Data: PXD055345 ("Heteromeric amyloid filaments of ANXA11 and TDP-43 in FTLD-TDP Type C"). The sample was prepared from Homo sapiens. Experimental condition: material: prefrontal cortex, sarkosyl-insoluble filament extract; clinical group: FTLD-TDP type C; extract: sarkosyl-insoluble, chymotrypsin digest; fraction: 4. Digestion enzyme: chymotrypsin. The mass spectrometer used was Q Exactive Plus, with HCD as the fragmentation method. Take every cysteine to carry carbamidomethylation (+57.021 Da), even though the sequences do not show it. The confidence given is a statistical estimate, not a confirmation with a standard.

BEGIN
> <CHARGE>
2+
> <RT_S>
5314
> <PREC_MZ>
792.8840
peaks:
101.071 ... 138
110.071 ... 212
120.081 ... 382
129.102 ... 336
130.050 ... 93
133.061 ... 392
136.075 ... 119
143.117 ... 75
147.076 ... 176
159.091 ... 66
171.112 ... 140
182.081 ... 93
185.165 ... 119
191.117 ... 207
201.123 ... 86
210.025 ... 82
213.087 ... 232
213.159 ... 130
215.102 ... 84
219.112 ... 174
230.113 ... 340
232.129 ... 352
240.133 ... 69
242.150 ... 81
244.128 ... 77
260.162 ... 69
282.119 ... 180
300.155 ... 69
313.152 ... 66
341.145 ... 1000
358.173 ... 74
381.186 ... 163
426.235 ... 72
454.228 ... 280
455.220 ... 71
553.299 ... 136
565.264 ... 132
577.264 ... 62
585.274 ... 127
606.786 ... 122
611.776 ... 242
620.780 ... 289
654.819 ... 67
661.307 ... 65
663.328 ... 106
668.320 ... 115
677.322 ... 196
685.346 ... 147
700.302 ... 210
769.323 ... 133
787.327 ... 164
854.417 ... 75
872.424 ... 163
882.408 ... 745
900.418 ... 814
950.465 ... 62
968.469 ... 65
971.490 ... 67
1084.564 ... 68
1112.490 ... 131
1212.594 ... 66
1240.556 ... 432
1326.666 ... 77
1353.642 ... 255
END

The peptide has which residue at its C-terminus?
N (asparagine).

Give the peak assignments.
101.071 = imm Q, 110.071 = imm H, 120.081 = imm F, 133.061 = y(1), 185.165 = int(LV-28), 201.123 = int(SL), 213.087 = int(PD), 213.159 = int(LV), 215.102 = y(2)-17, 232.129 = y(2), 242.150 = int(QL), 282.119 = b(3), 341.145 = int(PDQ), 381.186 = b(4), 454.228 = int(LPDQ), 553.299 = int(PDQLV), 585.274 = b(6), 611.776 = b(12)-18^2, 620.780 = b(12)^2, 668.320 = y(6)-17, 677.322 = b(13)^2, 685.346 = y(6), 700.302 = b(7), 769.323 = b(8)-18, 787.327 = b(8), 872.424 = a(9), 882.408 = b(9)-18, 900.418 = b(9), 1112.490 = b(11), 1240.556 = b(12), 1353.642 = b(13)

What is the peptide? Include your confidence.
SGHVGFDSLPDQLVN [confident, 99%]

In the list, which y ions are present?
y1, y2 and y6.

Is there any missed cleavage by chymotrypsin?
2, C-terminal to F6 and L13.